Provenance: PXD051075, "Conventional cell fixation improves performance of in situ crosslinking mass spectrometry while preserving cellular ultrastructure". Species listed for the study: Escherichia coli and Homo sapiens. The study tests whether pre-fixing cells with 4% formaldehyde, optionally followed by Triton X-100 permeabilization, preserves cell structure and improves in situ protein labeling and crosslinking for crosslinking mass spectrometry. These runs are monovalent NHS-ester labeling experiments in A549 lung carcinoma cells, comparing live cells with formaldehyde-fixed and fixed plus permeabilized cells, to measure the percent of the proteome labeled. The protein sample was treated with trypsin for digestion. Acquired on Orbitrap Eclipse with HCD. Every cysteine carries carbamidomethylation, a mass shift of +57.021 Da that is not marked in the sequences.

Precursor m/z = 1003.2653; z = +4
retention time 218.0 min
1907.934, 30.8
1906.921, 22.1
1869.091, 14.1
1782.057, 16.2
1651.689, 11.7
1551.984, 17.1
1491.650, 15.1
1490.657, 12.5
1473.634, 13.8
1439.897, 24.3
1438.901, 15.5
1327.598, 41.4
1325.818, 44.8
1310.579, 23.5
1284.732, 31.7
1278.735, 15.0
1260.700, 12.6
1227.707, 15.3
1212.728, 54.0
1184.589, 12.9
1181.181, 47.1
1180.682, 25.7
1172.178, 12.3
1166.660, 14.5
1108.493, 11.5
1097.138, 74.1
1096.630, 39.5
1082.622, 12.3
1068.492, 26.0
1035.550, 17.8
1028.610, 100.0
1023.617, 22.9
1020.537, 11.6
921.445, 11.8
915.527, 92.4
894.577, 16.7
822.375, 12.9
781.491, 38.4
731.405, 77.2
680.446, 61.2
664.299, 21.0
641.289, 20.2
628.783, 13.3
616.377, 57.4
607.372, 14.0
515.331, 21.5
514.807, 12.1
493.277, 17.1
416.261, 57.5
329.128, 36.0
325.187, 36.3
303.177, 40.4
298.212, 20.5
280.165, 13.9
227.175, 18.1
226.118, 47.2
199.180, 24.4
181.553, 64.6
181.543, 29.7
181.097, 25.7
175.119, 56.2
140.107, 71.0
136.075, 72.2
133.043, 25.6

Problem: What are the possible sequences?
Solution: LLEGDGGPNTGGMGAYCPAPQVSNDLLLK[Propionyl]IK[Propionyl]DTVLQR (0.90)

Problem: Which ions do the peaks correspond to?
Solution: 175.119: y1, 303.177: y2, 416.261: y3, 515.331: y4, 616.377: y5, 731.405: y6, 915.527: y7, 1028.610: y8, 514.807: y8++, 1212.728: y9, 1325.818: y10, 1438.901: y11, 1551.984: y12, 1096.630: y18++, 1180.682: y20++, 1260.700: y21++, 227.175: b2, 1068.492: b12, 1327.598: b15, 1490.657: b16, 1172.178: y20-NH3++, 1310.579: b15-NH3, 1473.634: b16-NH3, 199.180: a2, 226.118: int(PQ), 298.212: int(LK[Propionyl]), 325.187: int(PQV), 329.128: int(CPA), 493.277: int(PAPQV), 641.289: int(PQVSND), 133.043: immonium C(cam), 136.075: immonium Y, 1097.138: y18++ M+1, 1181.181: y20++ M+1, 1439.897: y11 M+1, 1491.650: b16 M+1

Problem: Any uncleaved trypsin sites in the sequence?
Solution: There are none.

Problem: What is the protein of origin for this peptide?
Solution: Trifunctional purine biosynthetic protein adenosine-3 (GART, P22102, Homo sapiens), residues 221 to 257.

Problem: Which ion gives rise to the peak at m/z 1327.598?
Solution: The peak at m/z 1327.598 belongs to b15, i.e. the first 15 residues (LLEGDGGPNTGGMGA), charge 1+.